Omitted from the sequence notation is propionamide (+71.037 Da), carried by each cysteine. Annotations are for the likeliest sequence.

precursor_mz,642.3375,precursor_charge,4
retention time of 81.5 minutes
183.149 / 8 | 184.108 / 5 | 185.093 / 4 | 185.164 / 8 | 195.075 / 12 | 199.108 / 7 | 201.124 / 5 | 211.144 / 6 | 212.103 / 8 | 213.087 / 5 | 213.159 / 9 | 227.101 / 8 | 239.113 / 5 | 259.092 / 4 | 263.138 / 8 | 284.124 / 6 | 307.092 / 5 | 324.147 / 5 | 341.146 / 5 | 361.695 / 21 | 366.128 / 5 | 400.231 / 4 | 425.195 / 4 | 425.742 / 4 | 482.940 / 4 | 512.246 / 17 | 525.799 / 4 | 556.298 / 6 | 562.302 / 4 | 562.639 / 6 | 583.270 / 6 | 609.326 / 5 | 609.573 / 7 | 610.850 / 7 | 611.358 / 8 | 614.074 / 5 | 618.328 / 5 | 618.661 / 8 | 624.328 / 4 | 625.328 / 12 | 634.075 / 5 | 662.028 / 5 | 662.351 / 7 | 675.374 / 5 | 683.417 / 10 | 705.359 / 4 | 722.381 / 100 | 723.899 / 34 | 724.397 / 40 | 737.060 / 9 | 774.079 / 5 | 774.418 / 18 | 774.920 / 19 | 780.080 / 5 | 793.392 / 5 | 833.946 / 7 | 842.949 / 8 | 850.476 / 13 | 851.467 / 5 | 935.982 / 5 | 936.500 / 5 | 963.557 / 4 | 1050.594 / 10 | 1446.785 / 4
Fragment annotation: 512.246 y4, 625.328 y5 +L, 722.381 y6 +P, 361.695 y6(2+), 850.476 y7 +K, 425.742 y7(2+), 963.557 y8 +I, 1050.594 y9 +S, 525.799 y9(2+), 610.850 y11(2+) +GI, 675.374 y12(2+) +E, 1446.785 y13 +P, 723.899 y13(2+), 482.940 y13(3+), 774.418 y14(2+) +T, 842.949 y15(2+) +H, 562.302 y15(3+), 935.982 y16(2+) +W, 624.328 y16(3+), 662.028 y17(3+) +I, 212.103 b2 +NP, 341.146 b3 +E, 583.270 b5 +EL, 705.359 y6-NH3, 833.946 y15-H2O(2+), 195.075 b2-NH3, 793.392 b14-H2O(2+), 184.108 a2, 183.149 internal PL-CO, 199.108 internal TP, 201.124 internal IS, 211.144 internal PL, 227.101 internal PE, 239.113 internal HT, 259.092 internal EE, 284.124 internal PEG, 324.147 internal WH, 425.195 internal WHT, 562.639 y15(3+) iso1, 724.397 y13(2+) iso1, 774.920 y14(2+) iso1
Match: NPEELIWHTPEGISIKPLYSSR (99%)
Molecular formula: C117H180N30O35
Calculated monoisotopic mass: 2565.3227 Da
Protein's organism: Bos taurus
Precursor neutral mass: 2565.321 Da
Order not fixed by the main ion series: N1-P2, E4-L5, G12-I13, Y19-R22

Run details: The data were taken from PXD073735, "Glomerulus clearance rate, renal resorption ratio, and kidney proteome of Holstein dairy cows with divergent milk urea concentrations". Sample from Bos taurus. Conditions of this sample: strain: German Holstein; material: kidney cortex and medulla; medium: total mixed ration, 15% crude protein. The proteins had been digested by trypsin. Mass spectrometer used: Q Exactive HF.